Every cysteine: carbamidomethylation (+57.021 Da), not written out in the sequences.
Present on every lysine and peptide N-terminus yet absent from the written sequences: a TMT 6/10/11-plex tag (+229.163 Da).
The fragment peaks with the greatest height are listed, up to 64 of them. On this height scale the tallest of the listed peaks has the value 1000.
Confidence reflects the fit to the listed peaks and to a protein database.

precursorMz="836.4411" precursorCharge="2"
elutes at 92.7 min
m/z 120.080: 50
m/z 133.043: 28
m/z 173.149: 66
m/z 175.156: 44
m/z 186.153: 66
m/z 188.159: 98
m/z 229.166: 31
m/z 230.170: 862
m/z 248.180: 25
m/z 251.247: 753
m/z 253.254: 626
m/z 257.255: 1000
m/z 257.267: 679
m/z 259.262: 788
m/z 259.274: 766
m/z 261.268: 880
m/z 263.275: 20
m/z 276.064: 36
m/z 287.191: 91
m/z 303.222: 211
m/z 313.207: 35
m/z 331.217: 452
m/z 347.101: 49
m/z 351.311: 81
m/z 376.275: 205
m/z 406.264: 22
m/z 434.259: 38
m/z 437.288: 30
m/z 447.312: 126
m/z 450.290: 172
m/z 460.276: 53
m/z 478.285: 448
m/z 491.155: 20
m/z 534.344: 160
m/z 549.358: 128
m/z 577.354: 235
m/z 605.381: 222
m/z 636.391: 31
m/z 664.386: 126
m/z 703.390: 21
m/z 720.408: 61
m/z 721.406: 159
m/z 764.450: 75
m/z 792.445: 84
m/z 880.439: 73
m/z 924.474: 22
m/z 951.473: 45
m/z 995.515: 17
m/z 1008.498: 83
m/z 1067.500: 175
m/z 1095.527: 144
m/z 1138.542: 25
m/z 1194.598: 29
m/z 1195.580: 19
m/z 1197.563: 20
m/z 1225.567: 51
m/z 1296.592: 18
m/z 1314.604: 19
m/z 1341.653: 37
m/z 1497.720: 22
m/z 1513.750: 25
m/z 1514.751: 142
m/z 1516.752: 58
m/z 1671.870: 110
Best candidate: TFVSGACDASAK
Reliability: high
Mods: only the fixed ones | Backbone bonds with an ion: 11 of 11 | Protein: Guanine nucleotide-binding protein G(I)/G(S)/G(T) subunit beta-1 (MGAL_10B085388, A0A8B6ERM7) | Location: 162-173 | Protein's organism: Mytilus galloprovincialis | Observed mass: 1670.868 Da
Identified fragments: 376.275 y1 | 447.312 y2 | 534.344 y3 | 605.381 y4 | 720.408 y5 | 880.439 y6 | 951.473 y7 | 1008.498 y8 | 1095.527 y9 | 1194.598 y10 | 1341.653 y11 | 331.217 b1 | 478.285 b2 | 577.354 b3 | 664.386 b4 | 721.406 b5 | 792.445 b6 | 1067.500 b8 | 1138.542 b9 | 1225.567 b10 | 460.276 b2-18 | 703.390 b5-18 | 303.222 a1 | 450.290 a2 | 549.358 a3 | 636.391 a4 | 764.450 a6 | 1671.870 precursor | 347.101 int(ACD) | 120.080 immonium F | 133.043 immonium C(cam) | 230.170 tag ion

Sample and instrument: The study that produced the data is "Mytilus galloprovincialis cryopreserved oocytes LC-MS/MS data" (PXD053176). Sample origin: Mytilus galloprovincialis. Sample conditions: material: oocytes; multiplexed conditions: seawater control, DMSO 1.5 M, ethylene glycol 1.5 M, each cryoprotectant with flash freezing or monitored slow freezing; fraction: 5. The proteins were cleaved with trypsin. Instrument of acquisition: LTQ Orbitrap Elite.